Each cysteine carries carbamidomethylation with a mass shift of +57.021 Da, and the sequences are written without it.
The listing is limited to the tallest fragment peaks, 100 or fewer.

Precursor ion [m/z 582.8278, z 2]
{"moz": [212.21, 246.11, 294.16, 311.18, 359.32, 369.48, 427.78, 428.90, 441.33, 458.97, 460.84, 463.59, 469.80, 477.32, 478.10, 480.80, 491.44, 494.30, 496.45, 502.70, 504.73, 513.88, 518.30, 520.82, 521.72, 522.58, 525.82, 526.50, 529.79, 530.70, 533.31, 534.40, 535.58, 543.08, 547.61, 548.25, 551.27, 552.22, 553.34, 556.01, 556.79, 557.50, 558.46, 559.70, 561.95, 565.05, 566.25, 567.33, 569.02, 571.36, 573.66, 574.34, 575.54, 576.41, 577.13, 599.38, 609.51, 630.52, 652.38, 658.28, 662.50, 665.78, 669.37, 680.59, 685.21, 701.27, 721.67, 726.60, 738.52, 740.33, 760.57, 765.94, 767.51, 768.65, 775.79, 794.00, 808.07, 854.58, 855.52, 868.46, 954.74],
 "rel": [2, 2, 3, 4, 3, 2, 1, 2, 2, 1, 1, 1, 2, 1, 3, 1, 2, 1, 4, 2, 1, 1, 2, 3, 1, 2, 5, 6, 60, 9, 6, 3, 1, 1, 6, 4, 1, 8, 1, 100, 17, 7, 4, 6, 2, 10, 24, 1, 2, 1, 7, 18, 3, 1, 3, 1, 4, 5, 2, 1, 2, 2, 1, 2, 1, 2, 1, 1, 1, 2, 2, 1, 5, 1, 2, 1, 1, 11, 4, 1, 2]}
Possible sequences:
#1 NPVSSALHLAR (prob. 99%)
Mods: none
Formula: C50H85N17O15
Monoisotopic mass: 1163.6411 Da
Bonds covered: 8 of 10
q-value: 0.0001
Peak labels:
246.11 y2
359.32 y3
496.45 y4
609.51 y5
680.59 y6
767.51 y7
854.58 y8
212.21 b2
311.18 b3
556.01 b6
662.50 y6-H2O
294.16 b3-NH3
652.38 b7-NH3
768.65 y7 M+1
855.52 y8 M+1

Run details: The analysed material came from Eubacterium limosum. Recorded for this sample: strain: ATCC 8486; genome: CP019962.1; material: cells; treatment: gamma-butyrobetaine as growth substrate; dose: 50 mM; medium: defined anaerobic low salt medium. Protease: trypsin. MS instrument: Orbitrap Fusion. Fragment tolerance: 0.5 m/z.